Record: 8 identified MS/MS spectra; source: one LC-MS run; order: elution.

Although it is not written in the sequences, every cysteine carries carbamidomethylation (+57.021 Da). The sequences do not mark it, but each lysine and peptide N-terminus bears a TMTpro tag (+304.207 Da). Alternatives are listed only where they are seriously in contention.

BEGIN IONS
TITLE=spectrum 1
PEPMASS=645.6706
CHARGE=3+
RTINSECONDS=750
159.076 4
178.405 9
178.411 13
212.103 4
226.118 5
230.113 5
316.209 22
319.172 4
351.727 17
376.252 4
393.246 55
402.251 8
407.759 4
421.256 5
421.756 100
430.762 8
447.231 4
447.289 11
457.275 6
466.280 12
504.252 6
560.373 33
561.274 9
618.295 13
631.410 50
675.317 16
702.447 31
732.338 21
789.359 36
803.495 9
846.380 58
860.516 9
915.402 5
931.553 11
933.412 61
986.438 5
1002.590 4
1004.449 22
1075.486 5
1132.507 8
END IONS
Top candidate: AALAATGAASGGGGGGGGAGSR (secure, 99%)
Chemical formula: C71[13C]7H132N26[15N]2O29; Theoretical neutral mass: 1933.9891 Da; Precursor error: +0.5 ppm; Backbone bonds with an ion: 18 of 21; Taxon: Homo sapiens; Order taken from the database: G18-A19, G20-R22
Explained peaks:
159.076 TG internal
212.103 ATG-18 internal
230.113 ATG internal
319.172 y3
376.252 b1
447.231 y5
447.289 b2
504.252 y6
560.373 b3
561.274 y7
618.295 y8
631.410 b4
675.317 y9
702.447 b5
732.338 y10
789.359 y11
803.495 b6
846.380 y12
860.516 b7
915.402 y13-18
931.553 b8
933.412 y13
986.438 y14-18
1002.590 b9
1004.449 y14
1075.486 y15
1132.507 y16

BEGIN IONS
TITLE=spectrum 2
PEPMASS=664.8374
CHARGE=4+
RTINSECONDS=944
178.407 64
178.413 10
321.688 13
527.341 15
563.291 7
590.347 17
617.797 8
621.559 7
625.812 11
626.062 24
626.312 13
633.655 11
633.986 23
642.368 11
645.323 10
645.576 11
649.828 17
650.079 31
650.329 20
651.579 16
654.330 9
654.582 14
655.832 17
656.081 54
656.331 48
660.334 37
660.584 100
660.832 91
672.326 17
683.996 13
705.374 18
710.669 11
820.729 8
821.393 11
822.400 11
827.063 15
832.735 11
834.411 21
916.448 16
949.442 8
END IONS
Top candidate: LGDDEDREPSLRPDDDRVPR (probable, 90%)
Chemical formula: C103[13C]7H179N33[15N]2O41; Theoretical neutral mass: 2655.3173 Da; Precursor error: +1.2 ppm; Backbone bonds with an ion: 9 of 19; Taxon: Homo sapiens; Order taken from the database: L1-D3, R7-E8, P9-L11, R12-D14, R17-R20
Explained peaks:
321.688 y5^2
527.341 y4
563.291 y9^2
590.347 b3
617.797 b8^2
633.986 b14^3
642.368 y5
660.334 precursor-18^4
660.584 precursor-17^4
660.832 precursor-17^4 13C
672.326 b15^3
705.374 b4
710.669 b16^3
834.411 b5
949.442 b6

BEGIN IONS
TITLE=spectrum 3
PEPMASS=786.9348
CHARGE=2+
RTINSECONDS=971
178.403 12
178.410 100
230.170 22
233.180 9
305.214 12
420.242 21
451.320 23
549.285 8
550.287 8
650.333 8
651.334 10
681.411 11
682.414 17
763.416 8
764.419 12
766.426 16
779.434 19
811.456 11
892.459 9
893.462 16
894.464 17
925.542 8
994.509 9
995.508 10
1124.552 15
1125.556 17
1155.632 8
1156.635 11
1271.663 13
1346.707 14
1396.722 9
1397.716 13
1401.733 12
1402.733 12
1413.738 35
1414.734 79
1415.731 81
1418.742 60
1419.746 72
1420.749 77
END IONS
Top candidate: DETLETEK (probable, 90%)
Chemical formula: C55[13C]14H115N11[15N]4O25; Theoretical neutral mass: 1571.8540 Da; Precursor error: +0.7 ppm; Backbone bonds with an ion: 6 of 7; Taxon: Homo sapiens; Order taken from the database: T6-E7
Explained peaks:
305.214 intact tag
420.242 b1
451.320 y1
549.285 b2
650.333 b3
681.411 y3
763.416 b4
892.459 b5

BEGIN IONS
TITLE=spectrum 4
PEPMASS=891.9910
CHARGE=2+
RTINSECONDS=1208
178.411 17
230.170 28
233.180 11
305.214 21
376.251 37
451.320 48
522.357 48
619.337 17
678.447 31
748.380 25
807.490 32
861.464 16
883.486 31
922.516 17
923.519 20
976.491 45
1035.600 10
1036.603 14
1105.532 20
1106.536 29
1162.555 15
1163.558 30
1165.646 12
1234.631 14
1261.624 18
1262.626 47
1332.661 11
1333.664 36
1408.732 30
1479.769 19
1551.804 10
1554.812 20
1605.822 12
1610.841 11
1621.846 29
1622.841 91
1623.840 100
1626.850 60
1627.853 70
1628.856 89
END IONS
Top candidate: AGGEELDEGVAK (secure, 99%)
Chemical formula: C64[13C]14H129N15[15N]4O27; Theoretical neutral mass: 1781.9656 Da; Precursor error: +1.0 ppm; Backbone bonds with an ion: 9 of 11; Taxon: Homo sapiens; Order taken from the database: G2-E4
Explained peaks:
305.214 intact tag
376.251 b1
451.320 y1
522.357 y2
619.337 b4
678.447 y4
748.380 b5
807.490 y5
861.464 b6
922.516 y6
923.519 y6 13C
976.491 b7
1035.600 y7
1105.532 b8
1162.555 b9
1261.624 b10
1332.661 b11

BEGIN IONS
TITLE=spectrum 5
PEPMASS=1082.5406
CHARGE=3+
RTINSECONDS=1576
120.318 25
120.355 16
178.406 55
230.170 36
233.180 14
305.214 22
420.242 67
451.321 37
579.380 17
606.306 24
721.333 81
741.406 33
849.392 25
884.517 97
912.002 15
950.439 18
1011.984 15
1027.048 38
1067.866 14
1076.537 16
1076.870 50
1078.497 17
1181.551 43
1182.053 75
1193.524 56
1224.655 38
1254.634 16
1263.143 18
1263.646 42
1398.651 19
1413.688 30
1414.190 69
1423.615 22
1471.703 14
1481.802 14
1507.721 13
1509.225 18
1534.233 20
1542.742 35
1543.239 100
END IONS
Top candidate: DGEDQTQDTELVETRPAGDGTFQK (secure, 99%)
Chemical formula: C124[13C]14H219N33[15N]4O52; Theoretical neutral mass: 3244.5981 Da; Precursor error: +0.6 ppm; Backbone bonds with an ion: 13 of 23; Order taken from the database: G2-E3, T9-E10, L11-E13, T14-R15, P16-D19, G20-F22
Explained peaks:
305.214 intact tag
420.242 b1
451.321 y1
579.380 y2
606.306 b3
721.333 b4
741.406 y11^2
849.392 b5
884.517 y5
912.002 y14^2
950.439 b6
1027.048 y16^2
1076.537 precursor-18^3
1076.870 precursor-17^3
1078.497 b7
1181.551 b19^2
1182.053 b19^2 13C
1193.524 b8
1224.655 y9
1254.634 y20-17^2
1263.143 y20^2
1263.646 y20^2 13C
1413.688 y23^2
1414.190 y23^2 13C
1423.615 b10
1481.802 y11

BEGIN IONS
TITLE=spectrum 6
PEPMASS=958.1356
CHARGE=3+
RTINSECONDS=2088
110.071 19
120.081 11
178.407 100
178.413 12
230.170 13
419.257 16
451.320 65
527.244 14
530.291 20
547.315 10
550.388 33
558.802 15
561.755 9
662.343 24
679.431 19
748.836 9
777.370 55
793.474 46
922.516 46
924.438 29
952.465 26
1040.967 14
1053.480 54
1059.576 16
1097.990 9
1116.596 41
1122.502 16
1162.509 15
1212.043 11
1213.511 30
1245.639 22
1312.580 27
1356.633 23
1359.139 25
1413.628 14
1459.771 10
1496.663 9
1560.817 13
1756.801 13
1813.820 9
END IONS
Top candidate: NQDDFECVTTLEGHENEVK (secure, 99%)
Chemical formula: C109[13C]14H192N28[15N]4O44S; Theoretical neutral mass: 2871.3842 Da; Precursor error: +0.3 ppm; Backbone bonds with an ion: 17 of 18; Taxon: Homo sapiens; Order taken from the database: T10-L11
Explained peaks:
110.071 immonium H
120.081 immonium F
419.257 b1
451.320 y1
530.291 y6^2
547.315 b2
550.388 y2
558.802 y7^2
662.343 b3
679.431 y3
777.370 b4
793.474 y4
922.516 y5
924.438 b5
952.465 precursor-17^3
1053.480 b6
1059.576 y6
1116.596 y7
1213.511 b7
1245.639 y8
1312.580 b8
1413.628 b9
1459.771 y10
1496.663 b10-18
1560.817 y11
1756.801 b12
1813.820 b13

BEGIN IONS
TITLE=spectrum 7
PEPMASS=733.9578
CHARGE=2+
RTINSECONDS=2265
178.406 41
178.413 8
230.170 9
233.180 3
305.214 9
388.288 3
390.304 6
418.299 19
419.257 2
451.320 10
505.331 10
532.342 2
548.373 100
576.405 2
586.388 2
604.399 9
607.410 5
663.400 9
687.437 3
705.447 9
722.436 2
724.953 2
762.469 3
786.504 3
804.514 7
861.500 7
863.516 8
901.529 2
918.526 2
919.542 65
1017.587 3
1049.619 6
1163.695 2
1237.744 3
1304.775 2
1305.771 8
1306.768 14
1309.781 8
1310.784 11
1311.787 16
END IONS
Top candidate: LSVTVDPK (secure, 99%)
Chemical formula: C54[13C]14H117N11[15N]4O19; Theoretical neutral mass: 1465.9001 Da; Precursor error: +0.6 ppm; Backbone bonds with an ion: 7 of 7; Taxon: Homo sapiens; Order taken from the database: none
Explained peaks:
305.214 intact tag
390.304 a1
418.299 b1
451.320 y1
505.331 b2
548.373 y2
576.405 a3
586.388 b3-18
604.399 b3
663.400 y3
687.437 b4-18
705.447 b4
724.953 precursor-18^2
762.469 y4
786.504 b5-18
804.514 b5
863.516 y5
901.529 b6-18
919.542 b6
1049.619 y7
Probable co-eluting peptide: NLDITGVK, charge 2, m/z 734.45; its peaks: b2 532.342, y3 607.410, b5 861.500, b6 918.526, b7 1017.587

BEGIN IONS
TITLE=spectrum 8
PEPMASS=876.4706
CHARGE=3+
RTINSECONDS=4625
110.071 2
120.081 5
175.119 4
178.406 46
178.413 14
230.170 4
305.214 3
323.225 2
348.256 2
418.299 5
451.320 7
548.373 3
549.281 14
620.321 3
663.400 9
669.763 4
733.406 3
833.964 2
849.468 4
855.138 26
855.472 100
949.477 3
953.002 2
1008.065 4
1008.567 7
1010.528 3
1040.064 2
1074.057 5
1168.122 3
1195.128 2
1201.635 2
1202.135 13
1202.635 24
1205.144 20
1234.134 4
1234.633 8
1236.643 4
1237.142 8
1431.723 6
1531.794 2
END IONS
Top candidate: LTGM(+15.99)AFRVPTANVSVVDLTCR (probable, 90%)
Chemical formula: C107[13C]7H192N30[15N]2O34S2; Theoretical neutral mass: 2626.3896 Da; Precursor error: +0.2 ppm; Backbone bonds with an ion: 7 of 20; Taxon: Homo sapiens; Order taken from the database: T2-M4, A5-V8, P9-A11, N12-V13, S14-D17, L18-C20
Explained peaks:
120.081 immonium F
175.119 y1
305.214 intact tag
418.299 b1
548.373 a3
549.281 y4
733.406 b11^2
855.138 precursor-64^3
949.477 y8
953.002 y17^2
1040.064 b17^2
1431.723 y13

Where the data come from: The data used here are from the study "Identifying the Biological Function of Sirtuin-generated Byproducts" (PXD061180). The sample comes from Homo sapiens. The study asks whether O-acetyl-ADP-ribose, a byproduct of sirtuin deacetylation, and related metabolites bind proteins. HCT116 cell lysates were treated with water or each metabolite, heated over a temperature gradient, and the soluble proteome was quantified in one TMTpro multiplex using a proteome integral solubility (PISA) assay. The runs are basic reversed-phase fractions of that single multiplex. Sample conditions: strain: HCT116; material: cell lysate; extract: soluble fraction after 48-58 °C heat gradient; multiplexed treatments: water control, O-acetyl-ADP-ribose, ADP-ribose, nicotinamide, NAD, AMP (1 mM each). Protease: trypsin. The measurements used Orbitrap Fusion Lumos as the mass spectrometer and HCD for fragmentation.